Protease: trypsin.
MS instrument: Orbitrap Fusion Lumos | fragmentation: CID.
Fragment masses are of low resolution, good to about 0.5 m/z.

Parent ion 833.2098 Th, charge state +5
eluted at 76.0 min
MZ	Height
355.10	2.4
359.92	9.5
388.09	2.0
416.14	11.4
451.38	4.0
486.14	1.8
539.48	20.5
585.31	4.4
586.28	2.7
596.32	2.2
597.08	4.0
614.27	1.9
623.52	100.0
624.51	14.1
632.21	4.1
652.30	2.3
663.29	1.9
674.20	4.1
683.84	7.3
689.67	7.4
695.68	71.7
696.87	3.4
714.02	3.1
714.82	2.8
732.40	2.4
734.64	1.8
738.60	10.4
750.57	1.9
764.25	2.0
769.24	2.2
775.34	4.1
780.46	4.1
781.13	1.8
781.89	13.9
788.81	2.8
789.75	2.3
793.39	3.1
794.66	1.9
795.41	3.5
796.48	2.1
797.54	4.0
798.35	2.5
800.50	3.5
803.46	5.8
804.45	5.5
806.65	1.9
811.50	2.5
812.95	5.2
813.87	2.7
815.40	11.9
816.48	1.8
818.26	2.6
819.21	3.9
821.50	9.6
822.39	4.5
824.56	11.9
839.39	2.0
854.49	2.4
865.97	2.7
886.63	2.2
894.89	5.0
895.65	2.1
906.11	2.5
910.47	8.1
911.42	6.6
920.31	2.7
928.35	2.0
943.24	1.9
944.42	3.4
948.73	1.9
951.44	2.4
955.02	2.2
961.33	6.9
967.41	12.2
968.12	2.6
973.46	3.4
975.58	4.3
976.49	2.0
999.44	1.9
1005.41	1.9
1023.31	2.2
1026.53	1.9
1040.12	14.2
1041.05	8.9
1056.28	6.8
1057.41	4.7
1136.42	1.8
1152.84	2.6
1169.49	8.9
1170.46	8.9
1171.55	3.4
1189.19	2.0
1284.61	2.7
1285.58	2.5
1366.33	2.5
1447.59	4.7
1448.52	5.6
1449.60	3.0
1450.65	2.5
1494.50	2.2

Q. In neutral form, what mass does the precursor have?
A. Evaluating 5 × (m/z − 1.00728) gives 4161.013 Da.

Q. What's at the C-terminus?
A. K, lysine.

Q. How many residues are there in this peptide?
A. 31 amino acid residues.

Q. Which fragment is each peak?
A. 451.38 [y_1 +K(+304.21)] | 539.48 [y_4^2 +PPK(+304.21)] | 623.52 [y_6^2 +PA] | 738.60 [y_15^3] | 824.56 [y_17^3 +EE] | 585.31 [b_5] | 1169.49 [b_10] | 1284.61 [b_11 +D] | 1447.59 [b_12 +Y] | 1040.12 [b_17^2] | 1285.58 [b_11 iso1]

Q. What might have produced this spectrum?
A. (+42.01)-AEQDVENDLLDYDEEEEPQAPQESTPAPPK(+304.21)K(+304.21), 99%

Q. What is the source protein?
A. ATP-dependent RNA helicase DDX39A (DDX39A, O00148), residues 2 to 32.

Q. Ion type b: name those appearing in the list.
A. b5, b10, b11, b12 and b17.

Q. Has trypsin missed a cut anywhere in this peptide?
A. 1 altogether: after K30.

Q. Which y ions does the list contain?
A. y1, y4, y6, y15 and y17.